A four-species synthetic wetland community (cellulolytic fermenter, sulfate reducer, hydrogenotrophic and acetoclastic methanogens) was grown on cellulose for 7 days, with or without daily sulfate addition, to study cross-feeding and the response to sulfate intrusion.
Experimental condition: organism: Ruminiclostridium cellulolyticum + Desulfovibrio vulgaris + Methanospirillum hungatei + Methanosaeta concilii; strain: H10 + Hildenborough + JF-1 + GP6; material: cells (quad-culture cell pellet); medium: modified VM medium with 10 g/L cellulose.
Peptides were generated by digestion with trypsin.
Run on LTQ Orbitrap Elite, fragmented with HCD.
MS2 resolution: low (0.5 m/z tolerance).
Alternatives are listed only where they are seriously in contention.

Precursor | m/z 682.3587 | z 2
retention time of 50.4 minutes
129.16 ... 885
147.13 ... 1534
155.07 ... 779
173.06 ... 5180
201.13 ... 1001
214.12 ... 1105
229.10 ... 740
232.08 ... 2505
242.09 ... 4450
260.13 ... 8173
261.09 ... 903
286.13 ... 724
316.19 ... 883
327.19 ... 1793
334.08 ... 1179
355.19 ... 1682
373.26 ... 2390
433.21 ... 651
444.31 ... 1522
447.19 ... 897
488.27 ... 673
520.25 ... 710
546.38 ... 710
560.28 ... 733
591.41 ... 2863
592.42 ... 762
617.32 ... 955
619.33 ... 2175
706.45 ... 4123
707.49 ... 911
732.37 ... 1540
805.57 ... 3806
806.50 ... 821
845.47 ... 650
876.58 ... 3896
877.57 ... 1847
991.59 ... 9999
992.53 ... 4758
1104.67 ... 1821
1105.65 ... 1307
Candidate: DGSIDAVDFALLK
Certainty: 99%
Molecular formula: C61H98N14O21 | Calculated monoisotopic mass: 1362.7031 Da | Error: -0.2 ppm | Intensity explained: 79% | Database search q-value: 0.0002 | Species: Ruminiclostridium cellulolyticum | Order not shown by the fragments: D1-G2, A10-L12
Fragment ions:
129.16: y1-H2O
147.13: y1
155.07: b2-H2O
173.06: b2
232.08: a3
242.09: b3-H2O
260.13: b3
355.19: b4-H2O
373.26: b4 or y3
444.31: y4
488.27: b5
591.41: y5
592.42: y5 isotope
706.45: y6
707.49: y6 isotope
805.57: y7
806.50: y7 isotope
876.58: y8
877.57: y8 isotope
991.59: y9
992.53: y9 isotope
1104.67: y10
1105.65: y10 isotope